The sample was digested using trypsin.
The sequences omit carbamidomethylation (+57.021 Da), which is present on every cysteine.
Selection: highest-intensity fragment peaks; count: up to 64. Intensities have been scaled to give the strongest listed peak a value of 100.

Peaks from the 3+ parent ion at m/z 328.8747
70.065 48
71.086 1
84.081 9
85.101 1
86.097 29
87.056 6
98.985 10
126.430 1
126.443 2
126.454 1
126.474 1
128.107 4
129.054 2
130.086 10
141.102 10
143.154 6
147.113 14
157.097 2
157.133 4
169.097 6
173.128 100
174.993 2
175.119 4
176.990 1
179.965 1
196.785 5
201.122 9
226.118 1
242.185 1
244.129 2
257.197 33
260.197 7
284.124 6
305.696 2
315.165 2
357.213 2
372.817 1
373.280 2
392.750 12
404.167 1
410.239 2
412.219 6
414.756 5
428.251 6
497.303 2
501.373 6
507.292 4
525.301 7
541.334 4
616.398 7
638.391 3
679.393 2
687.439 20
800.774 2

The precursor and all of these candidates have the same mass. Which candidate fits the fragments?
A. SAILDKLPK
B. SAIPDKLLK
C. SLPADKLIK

C, SLPADKLIK. Tally of matched b and y ions: 1 for A, 5 for B and 8 for C.

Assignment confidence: 0.99
Labelled peaks:
mz,ion
70.065,immonium P
84.081,immonium K-NH3
86.097,immonium L/I
130.086,y1-NH3
141.102,internal-PA-CO
147.113,y1
169.097,internal-PA
173.128,a2
201.122,b2
242.185,y2-H2O
244.129,internal-DK
260.197,y2
284.124,internal-PAD
315.165,internal-ADK
357.213,internal-DKL
373.280,y3
392.750,y7(2+)
412.219,internal-PADK
428.251,internal-ADKL
501.373,y4
525.301,internal-PADKL
616.398,y5
687.439,y6